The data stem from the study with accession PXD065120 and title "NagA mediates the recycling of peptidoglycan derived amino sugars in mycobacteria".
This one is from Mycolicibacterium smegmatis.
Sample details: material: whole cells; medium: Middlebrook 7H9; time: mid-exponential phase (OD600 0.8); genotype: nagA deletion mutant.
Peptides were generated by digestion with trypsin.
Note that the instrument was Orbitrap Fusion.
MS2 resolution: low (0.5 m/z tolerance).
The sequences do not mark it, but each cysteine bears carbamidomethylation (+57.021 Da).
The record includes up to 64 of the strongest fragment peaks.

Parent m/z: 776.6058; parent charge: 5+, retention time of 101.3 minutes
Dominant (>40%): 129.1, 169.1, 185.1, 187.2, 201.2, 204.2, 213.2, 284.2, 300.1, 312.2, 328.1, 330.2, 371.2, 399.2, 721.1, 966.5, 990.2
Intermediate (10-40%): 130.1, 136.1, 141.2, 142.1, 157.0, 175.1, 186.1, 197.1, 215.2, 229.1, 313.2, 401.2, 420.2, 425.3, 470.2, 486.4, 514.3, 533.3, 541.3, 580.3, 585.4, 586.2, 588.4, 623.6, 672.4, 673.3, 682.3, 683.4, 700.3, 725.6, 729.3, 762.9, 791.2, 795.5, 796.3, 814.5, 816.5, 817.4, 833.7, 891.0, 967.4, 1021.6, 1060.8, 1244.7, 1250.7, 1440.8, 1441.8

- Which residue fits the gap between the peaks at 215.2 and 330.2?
  Subtraction gives 115.0, which matches the residue mass of aspartate (D) (115.0).

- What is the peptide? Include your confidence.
  LTDLAADPDAPAMVLVTHHVEEIPVGFSHGLILSEGK (99%)

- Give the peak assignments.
  129.1 = y1-H2O; 187.2 = a2; 197.1 = b2-H2O; 204.2 = y2; 215.2 = b2; 312.2 = b3-H2O; 330.2 = b3; 420.2 = y4; 425.3 = b4-H2O; 486.4 = a5; 514.3 = b5; 533.3 = y5; 585.4 = b6; 672.4 = y13²⁺ or a7; 682.3 = b7-H2O; 700.3 = b7; 721.1 = y14²⁺; 729.3 = y20³⁺; 762.9 = y21³⁺; 816.5 = y8; 833.7 = y23³⁺; 966.5 = y27³⁺; 990.2 = y28³⁺; 1060.8 = y30³⁺; 1244.7 = y12; 1440.8 = y14; 1441.8 = y14+i

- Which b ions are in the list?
  b2, b3, b5, b6 and b7.

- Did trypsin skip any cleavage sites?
  No, none.

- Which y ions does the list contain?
  y2, y4, y5, y8, y12, y14, y20, y21, y23, y27, y28 and y30.